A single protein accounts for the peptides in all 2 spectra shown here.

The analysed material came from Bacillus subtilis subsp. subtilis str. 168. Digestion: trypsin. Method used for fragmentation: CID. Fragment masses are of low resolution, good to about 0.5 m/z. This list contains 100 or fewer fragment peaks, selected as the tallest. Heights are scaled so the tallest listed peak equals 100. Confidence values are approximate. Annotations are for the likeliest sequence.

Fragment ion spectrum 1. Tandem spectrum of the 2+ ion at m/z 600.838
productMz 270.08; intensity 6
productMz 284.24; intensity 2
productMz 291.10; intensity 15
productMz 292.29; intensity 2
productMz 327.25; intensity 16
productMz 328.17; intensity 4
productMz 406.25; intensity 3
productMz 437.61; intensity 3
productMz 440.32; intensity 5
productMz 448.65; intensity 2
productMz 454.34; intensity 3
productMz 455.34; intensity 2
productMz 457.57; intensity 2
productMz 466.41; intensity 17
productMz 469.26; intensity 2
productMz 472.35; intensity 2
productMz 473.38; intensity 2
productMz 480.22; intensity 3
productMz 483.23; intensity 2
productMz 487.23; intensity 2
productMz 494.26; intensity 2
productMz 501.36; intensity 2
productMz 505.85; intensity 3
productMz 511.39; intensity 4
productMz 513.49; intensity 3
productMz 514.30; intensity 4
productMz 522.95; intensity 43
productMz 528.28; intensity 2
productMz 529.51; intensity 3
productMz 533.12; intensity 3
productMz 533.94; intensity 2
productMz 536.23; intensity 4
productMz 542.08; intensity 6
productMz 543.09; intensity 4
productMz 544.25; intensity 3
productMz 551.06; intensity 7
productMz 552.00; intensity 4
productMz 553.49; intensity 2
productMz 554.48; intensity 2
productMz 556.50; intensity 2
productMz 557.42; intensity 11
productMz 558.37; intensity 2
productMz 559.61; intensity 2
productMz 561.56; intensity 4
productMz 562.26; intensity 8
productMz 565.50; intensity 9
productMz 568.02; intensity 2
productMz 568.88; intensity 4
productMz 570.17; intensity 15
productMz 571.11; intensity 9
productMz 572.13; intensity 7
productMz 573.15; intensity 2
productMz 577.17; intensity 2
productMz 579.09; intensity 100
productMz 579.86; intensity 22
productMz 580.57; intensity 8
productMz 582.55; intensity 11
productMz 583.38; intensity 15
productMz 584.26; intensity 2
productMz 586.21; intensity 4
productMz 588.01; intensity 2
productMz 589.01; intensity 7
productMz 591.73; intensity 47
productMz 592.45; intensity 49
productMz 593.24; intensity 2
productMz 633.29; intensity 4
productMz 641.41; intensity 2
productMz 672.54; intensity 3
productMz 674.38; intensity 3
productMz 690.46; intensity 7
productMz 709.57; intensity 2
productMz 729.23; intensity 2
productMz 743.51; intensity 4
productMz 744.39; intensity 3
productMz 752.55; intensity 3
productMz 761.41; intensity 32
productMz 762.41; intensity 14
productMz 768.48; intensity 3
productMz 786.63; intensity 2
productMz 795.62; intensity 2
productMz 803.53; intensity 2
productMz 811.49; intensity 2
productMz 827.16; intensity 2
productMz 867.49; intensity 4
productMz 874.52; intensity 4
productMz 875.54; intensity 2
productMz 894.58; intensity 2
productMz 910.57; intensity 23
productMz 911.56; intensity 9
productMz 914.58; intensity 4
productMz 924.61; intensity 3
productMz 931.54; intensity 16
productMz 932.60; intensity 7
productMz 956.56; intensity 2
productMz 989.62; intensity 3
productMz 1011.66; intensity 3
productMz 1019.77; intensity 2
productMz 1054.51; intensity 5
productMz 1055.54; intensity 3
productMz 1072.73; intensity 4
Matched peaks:
291.10: y3
406.25: y4
562.26: y5
690.46: y6
761.41: y7
874.52: y8
931.54: y9
466.41: y9^2
522.95: y10^2
327.25: b3
440.32: b4
511.39: b5
795.62: b7
910.57: b8
1054.51: b10
743.51: y7-H2O
591.73: parent-H2O^2
762.41: y7 M+1
875.54: y8 M+1
911.56: b8 M+1
932.60: y9 M+1
1055.54: b10 M+1
Top candidate: (+43.01)-LIGIAQRDGSK (confidence 85%)

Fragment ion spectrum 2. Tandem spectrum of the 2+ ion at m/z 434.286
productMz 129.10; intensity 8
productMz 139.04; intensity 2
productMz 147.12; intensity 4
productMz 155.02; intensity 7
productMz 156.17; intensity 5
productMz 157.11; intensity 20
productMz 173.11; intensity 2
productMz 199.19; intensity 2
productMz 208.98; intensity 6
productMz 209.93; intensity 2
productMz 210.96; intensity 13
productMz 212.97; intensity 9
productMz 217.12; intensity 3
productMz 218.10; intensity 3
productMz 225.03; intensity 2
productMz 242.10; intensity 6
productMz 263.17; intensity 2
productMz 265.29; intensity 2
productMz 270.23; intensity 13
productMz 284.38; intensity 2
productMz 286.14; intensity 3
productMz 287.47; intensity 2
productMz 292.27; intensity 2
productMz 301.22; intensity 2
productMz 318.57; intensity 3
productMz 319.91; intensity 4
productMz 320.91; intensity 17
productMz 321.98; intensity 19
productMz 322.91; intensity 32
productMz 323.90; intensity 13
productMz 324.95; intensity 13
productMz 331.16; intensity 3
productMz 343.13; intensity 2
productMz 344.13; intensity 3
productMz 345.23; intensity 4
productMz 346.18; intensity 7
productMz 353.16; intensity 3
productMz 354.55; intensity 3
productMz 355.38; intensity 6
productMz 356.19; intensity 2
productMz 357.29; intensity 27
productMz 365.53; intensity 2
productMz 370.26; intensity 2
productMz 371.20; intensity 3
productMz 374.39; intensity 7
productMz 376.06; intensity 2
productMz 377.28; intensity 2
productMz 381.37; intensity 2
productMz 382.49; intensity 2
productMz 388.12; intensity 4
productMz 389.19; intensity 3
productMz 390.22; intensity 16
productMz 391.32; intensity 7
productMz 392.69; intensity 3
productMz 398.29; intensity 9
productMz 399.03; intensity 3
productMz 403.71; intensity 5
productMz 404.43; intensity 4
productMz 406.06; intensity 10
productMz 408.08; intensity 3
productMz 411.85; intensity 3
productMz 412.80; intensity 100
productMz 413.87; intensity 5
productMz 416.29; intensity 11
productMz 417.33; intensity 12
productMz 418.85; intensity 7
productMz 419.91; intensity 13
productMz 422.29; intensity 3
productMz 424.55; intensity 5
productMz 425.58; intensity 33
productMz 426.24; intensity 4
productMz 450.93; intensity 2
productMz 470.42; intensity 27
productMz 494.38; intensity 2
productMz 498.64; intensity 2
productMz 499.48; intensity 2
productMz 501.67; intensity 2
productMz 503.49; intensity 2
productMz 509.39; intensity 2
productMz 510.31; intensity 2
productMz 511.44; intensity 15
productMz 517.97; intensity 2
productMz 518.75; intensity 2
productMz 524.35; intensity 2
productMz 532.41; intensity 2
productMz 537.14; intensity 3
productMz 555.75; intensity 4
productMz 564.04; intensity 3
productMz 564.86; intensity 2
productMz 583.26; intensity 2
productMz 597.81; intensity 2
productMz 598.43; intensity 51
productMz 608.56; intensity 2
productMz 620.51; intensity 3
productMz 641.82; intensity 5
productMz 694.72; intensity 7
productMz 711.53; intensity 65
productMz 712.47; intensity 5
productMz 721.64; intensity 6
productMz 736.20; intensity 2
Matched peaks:
147.12: y1
357.29: y3
470.42: y4
598.43: y5
711.53: y6
157.11: b1
270.23: b2
398.29: b3
511.44: b4
494.38: b4-NH3
129.10: a1 or y1-H2O
425.58: parent-H2O^2
712.47: y6 M+1
Top candidate: (+43.01)-ILQLPIK (confidence 85%)

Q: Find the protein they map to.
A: Homoserine dehydrogenase (hom, P19582).

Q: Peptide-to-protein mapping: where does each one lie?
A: LIGIAQRDGSK (248-258), ILQLPIK (379-385).

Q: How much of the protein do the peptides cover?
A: They account for 18 of the protein's 433 residues (4%).